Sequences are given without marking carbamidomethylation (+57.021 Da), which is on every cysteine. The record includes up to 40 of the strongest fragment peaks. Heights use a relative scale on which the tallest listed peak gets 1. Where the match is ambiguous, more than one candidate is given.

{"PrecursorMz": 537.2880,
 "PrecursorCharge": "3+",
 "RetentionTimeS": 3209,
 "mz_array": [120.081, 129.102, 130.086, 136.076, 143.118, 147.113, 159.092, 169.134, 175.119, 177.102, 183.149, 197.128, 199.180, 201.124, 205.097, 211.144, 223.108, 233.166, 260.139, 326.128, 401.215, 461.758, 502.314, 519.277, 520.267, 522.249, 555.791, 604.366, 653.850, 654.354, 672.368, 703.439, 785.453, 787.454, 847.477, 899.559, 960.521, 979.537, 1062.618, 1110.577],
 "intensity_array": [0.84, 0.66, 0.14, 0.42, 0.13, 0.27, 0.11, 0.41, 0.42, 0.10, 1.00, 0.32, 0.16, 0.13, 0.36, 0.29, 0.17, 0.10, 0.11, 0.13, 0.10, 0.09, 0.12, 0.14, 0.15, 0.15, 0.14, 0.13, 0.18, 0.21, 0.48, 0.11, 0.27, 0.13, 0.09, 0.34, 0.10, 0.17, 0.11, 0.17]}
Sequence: FGVPVMGHIGLTPQ[Deamidated]R, very strong, 98%
Modifications: deamidation on Q14 | Elemental formula: C73H116N20O19S | Monoisotopic mass: 1608.8446 Da | Cleavages seen: 9 of 14 | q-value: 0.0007 | Measured neutral mass: 1608.842 Da | Order taken from the database: F1-G2, V3-P4, G10-P13
Peak annotations:
imm F	120.081
y1	175.119
a2	177.102
b2	205.097
int. MGH	326.128
b4	401.215
y8(2+)	461.758
int. PVMGH	522.249
y10(2+)	555.791
b13(2+)	653.850
y6-H2O	654.354
y6	672.368
y7	785.453
y9	979.537
y10	1110.577

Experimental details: Experimental condition: organism: Metallosphaera javensis; material: whole cells; treatment: none (host monoculture). Cleaved with trypsin. Setup: Orbitrap Exploris 480, HCD.